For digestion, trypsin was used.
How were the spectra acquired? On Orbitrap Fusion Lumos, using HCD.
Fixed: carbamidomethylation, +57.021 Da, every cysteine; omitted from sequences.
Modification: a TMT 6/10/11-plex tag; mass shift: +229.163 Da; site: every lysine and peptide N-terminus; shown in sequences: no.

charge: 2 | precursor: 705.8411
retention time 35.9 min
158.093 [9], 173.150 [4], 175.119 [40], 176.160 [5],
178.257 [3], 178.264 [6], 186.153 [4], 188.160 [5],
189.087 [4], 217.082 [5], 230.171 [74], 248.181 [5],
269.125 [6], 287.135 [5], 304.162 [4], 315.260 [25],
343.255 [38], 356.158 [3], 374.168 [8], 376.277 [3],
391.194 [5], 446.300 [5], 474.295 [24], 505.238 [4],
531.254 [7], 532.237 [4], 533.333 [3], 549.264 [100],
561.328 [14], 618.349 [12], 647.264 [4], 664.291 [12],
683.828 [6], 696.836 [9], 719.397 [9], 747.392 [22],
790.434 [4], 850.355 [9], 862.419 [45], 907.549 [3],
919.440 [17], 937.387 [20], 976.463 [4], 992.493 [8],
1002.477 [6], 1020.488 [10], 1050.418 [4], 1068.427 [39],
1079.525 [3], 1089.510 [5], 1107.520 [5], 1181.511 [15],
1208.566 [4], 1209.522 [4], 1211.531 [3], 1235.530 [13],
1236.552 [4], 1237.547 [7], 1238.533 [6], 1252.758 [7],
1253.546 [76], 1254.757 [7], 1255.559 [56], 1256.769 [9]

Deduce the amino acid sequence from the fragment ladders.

Charge 2+ and m/z 705.8411 put the neutral mass of the precursor at 1409.668 Da.

y fragments, read from the C-terminus, starting with one water and one proton (19.018):
y1 175.119: +156.101 = R
y2 304.162: +129.043 = E
y3 391.194: +87.032 = S
y5 549.264: +158.070 = possibly A + S, or G + T
y6 664.291: +115.027 = D
y(n) 850.355: +186.064 = possibly W, or A + D, or E + G
y(n) 937.387: +87.032 = S
y(n) 1068.427: +131.040 = M
Taking the last y ion from MH+ leaves 342.25 = L/I with the terminal +229.16

b ladder (N-terminus first), start = proton (1.007):
b1 343.255: +342.248 = L/I with the terminal +229.16
b2 474.295: +131.040 = M
b3 561.328: +87.033 = S
b4 618.349: +57.021 = G
b5 747.392: +129.043 = E
b6 862.419: +115.027 = D
b7 919.440: +57.021 = G
b8 1020.488: +101.048 = T
b9 1107.520: +87.032 = S
b10 1236.552: +129.032 = E
Delta mass, final b ion to full peptide (MH+ minus water): 156.11 = R

It matches LMSGEDGTSER, which is 1409.666 Da by calculation. The ladders do not distinguish L from I.

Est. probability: 99%
Labelled peaks:
- 175.119: y1+
- 304.162: y2+
- 391.194: y3+
- 549.264: y5+
- 664.291: y6+
- 850.355: y8+
- 937.387: y9+
- 1068.427: y10+
- 343.255: b1+
- 474.295: b2+
- 561.328: b3+
- 618.349: b4+
- 747.392: b5+
- 862.419: b6+
- 919.440: b7+
- 1020.488: b8+
- 1107.520: b9+
- 1236.552: b10+
- 158.093: y1-NH3+
- 287.135: y2-NH3+
- 374.168: y3-NH3+
- 531.254: y5-H2O+
- 532.237: y5-NH3+
- 647.264: y6-NH3+
- 1050.418: y10-H2O+
- 1002.477: b8-H2O+
- 1089.510: b9-H2O+
- 315.260: a1+
- 446.300: a2+
- 533.333: a3+
- 719.397: a5+
- 992.493: a8+
- 1079.525: a9+
- 1208.566: a10+
- 696.836: p-H2O++
- 189.087: TS internal
- 217.082: SE internal
- 230.171: tag ion